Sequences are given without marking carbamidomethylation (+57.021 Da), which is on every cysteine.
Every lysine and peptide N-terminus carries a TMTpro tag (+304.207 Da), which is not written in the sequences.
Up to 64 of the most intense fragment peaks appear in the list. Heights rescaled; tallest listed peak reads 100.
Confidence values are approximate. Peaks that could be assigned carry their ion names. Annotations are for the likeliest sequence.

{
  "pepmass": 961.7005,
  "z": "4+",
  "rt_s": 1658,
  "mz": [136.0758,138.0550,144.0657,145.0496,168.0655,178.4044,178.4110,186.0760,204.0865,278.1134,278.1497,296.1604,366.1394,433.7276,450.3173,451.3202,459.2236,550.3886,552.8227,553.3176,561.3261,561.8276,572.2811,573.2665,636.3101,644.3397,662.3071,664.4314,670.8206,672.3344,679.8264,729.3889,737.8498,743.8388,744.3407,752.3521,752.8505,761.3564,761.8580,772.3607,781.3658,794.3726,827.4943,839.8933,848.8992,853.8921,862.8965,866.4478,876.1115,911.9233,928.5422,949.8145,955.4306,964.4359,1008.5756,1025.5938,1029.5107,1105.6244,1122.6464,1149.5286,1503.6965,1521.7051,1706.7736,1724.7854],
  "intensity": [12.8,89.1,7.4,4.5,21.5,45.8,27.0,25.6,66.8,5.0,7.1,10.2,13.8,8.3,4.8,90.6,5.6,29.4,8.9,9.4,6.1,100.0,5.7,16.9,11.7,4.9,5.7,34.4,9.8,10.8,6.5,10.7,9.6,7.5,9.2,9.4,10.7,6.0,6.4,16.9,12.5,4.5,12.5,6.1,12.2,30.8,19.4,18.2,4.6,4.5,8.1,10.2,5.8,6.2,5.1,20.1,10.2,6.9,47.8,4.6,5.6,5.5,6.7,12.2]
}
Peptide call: none found

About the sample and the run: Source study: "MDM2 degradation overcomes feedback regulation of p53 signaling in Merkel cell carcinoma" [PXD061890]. This one is from Homo sapiens. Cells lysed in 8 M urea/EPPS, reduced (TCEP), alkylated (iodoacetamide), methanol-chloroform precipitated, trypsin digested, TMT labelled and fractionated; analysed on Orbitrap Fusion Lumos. The protein sample was treated with trypsin for digestion. Peptides were fragmented with HCD and the spectra were recorded on Orbitrap Fusion Lumos.